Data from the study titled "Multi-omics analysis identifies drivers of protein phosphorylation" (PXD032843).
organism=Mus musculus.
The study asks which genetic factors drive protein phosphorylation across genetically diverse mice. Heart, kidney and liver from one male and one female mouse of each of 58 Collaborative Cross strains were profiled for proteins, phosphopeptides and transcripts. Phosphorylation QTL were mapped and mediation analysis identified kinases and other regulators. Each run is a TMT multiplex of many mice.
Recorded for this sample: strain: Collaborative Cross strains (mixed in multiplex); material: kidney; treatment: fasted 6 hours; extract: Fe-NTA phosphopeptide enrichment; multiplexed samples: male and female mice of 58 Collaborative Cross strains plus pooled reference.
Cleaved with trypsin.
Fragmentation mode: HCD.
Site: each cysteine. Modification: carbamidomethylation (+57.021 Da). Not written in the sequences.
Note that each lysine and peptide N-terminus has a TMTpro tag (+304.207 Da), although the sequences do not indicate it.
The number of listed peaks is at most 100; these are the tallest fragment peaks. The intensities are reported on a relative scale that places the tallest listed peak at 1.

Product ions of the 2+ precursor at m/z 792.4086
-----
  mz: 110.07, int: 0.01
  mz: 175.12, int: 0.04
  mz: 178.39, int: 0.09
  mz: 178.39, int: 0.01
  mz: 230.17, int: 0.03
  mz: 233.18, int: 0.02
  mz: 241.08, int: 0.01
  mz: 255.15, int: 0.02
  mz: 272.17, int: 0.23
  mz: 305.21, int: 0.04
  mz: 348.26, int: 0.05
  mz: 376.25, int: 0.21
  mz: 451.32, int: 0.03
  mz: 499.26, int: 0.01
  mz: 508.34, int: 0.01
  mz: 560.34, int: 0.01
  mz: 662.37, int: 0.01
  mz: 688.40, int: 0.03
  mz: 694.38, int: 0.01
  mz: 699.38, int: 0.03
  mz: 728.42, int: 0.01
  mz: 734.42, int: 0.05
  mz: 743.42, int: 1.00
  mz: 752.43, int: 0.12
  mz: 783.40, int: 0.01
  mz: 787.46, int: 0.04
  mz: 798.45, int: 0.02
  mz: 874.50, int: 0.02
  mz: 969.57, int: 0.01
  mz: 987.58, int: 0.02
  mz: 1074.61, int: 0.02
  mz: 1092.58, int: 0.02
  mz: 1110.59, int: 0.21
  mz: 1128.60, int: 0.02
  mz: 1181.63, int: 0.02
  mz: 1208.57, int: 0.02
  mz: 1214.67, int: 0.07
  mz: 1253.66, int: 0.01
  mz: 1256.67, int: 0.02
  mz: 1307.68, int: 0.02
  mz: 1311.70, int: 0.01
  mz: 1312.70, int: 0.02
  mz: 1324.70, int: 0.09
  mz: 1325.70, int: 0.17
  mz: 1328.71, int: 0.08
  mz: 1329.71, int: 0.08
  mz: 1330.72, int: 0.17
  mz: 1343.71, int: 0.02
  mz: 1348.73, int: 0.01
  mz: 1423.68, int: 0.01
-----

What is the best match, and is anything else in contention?
APSQVSISAS(ph)PR 0.98

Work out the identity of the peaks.
175.12 -> y1, 255.15 -> y2-NH3, 272.17 -> y2, 305.21 -> tag ion, 348.26 -> a1, 376.25 -> b1, 499.26 -> y5-H3PO4, 560.34 -> b3, 688.40 -> b4, 699.38 -> y7-H3PO4, 743.42 -> prec-H3PO4 2+, 783.40 -> prec-H2O 2+, 787.46 -> b5, 798.45 -> y8-H3PO4, 874.50 -> b6, 969.57 -> b7-H2O, 987.58 -> b7, 1074.61 -> b8, 1110.59 -> y11-H3PO4, 1208.57 -> y11, 1214.67 -> b10-H3PO4

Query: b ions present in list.
b1, b3, b4, b5, b6, b7 and b8.